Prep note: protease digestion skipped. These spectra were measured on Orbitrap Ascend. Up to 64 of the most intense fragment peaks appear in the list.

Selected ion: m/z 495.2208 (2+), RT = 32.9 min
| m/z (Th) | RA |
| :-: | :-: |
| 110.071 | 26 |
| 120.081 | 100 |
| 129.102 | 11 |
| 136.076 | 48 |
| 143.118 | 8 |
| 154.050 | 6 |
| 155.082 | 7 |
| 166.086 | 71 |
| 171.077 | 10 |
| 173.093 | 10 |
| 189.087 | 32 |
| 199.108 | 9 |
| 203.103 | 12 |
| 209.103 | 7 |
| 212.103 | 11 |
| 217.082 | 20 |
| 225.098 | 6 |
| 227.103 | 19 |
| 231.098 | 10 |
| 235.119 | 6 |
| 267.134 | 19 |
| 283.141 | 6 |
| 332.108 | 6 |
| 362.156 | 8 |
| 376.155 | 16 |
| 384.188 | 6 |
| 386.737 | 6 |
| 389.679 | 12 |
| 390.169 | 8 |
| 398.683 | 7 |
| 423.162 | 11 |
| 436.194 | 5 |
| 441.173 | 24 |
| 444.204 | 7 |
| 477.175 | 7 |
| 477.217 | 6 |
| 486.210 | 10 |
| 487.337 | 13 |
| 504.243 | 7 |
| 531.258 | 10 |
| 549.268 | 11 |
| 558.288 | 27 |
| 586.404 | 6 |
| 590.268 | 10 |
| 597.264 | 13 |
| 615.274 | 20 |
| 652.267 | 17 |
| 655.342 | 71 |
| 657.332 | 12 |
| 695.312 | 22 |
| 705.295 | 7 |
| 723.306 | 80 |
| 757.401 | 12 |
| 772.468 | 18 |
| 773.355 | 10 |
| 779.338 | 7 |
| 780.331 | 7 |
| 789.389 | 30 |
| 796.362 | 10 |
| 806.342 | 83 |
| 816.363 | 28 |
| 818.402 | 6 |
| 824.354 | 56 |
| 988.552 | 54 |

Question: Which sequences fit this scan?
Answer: SESHPNATF [0.99]

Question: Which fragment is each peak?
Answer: 110.071 imm H, 120.081 imm F, 155.082 internal AT-H2O, 166.086 y1, 173.093 internal AT, 189.087 a2, 212.103 internal PN, 217.082 b2, 225.098 internal SH, 235.119 internal HP, 267.134 y2, 283.141 internal PNA, 362.156 b7++, 384.188 internal PNAT, 423.162 b4-H2O, 436.194 internal SHPN, 441.173 b4, 486.210 p-H2O++, 531.258 y5-H2O, 549.268 y5, 652.267 b6, 695.312 a7, 705.295 b7-H2O, 723.306 b7, 773.355 y7, 796.362 a8, 806.342 b8-H2O, 824.354 b8

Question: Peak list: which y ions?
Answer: y1, y2, y5 and y7.

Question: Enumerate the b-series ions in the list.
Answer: b2, b4, b6, b7 and b8.